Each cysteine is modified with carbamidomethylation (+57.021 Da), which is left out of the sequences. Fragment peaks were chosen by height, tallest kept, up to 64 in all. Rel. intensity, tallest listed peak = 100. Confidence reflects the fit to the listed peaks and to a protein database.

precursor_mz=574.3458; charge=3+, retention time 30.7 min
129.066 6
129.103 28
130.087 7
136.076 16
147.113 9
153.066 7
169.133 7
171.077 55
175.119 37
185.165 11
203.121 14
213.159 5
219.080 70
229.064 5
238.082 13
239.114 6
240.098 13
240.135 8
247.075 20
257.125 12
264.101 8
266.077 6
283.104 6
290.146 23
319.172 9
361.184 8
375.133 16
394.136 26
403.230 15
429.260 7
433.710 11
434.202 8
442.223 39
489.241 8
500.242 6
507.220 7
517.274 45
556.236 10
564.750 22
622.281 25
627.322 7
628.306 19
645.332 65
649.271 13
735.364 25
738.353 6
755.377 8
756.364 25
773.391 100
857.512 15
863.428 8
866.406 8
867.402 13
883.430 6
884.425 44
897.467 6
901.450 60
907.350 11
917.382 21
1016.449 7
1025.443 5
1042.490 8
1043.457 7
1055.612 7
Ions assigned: y1-H2O = 129.10 | y1-NH3 = 130.09 | y1 = 147.11 | a2 = 185.17 | b2 = 213.16 | y7²⁺ = 429.26 | y7 = 857.51 | y9 = 1055.61
Assignment: IVEKPVPTPVKEEKK (90%)
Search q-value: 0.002; Protein's organism: Segatella baroniae; Precursor neutral mass: 1720.016 Da; Stretches of unproven order: I1-V2, E3-V6, P7-T8, P9-K14
Probable co-eluting peptide: DMQQQNLDR (2+), giving y1 = 175.12 | b2 = 247.08 | y2 = 290.15 | b3 = 375.13 | y3 = 403.23 | y4 = 517.27 | y5 = 645.33 | y6 = 773.39 | y7 = 901.45

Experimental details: Taxon: Segatella baroniae B14. Conditions of this sample: strain: B14; material: cells; medium: M2-B. Enzyme used for proteolysis: trypsin. Instrument: Q Exactive HF; fragmentation: HCD.